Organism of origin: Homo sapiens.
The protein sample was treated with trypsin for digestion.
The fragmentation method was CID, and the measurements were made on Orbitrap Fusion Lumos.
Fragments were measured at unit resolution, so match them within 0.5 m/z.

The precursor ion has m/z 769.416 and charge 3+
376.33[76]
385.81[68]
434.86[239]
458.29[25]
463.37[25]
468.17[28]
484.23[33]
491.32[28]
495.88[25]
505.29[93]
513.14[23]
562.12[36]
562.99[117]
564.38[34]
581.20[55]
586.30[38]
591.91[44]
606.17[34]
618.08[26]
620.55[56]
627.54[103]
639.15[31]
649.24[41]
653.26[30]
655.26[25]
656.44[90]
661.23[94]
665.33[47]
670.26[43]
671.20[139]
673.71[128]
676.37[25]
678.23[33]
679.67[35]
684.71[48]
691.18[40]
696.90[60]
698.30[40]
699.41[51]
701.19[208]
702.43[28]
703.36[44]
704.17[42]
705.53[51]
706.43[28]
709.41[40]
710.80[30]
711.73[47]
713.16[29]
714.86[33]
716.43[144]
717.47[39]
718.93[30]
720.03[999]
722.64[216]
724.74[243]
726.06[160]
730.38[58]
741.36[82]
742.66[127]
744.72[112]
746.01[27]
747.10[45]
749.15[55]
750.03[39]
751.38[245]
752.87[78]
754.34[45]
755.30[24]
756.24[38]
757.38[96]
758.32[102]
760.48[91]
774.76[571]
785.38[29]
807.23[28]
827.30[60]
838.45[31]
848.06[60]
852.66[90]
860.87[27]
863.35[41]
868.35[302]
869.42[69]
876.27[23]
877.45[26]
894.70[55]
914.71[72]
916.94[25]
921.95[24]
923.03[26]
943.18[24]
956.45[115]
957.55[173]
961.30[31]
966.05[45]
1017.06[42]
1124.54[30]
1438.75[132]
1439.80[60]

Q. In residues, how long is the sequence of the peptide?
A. A total of 16 residues.

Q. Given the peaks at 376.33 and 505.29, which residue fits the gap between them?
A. Observed difference: 128.96. Matching residue: glutamate (E). Residue mass: 129.04.

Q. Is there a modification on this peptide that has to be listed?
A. Yes. Modification(s): a TMT 6/10/11-plex tag on the N-terminus, phosphorylation on S13 and a TMT 6/10/11-plex tag on K16.

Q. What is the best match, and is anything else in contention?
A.
1. (+229.16)-NEIIQSPISQVPS(+79.97)VEK(+229.16) 99%

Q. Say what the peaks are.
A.
376.33: y1
434.86: y5++
505.29: y2
562.99: b8++
591.91: y8++
661.23: b10-H2O++
696.90: y10++
699.41: b4
720.03: b11++
827.30: b5
868.35: y5
1124.54: b8
1438.75: b11
1439.80: b11 13C

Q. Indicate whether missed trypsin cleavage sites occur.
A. Missed cleavages: none.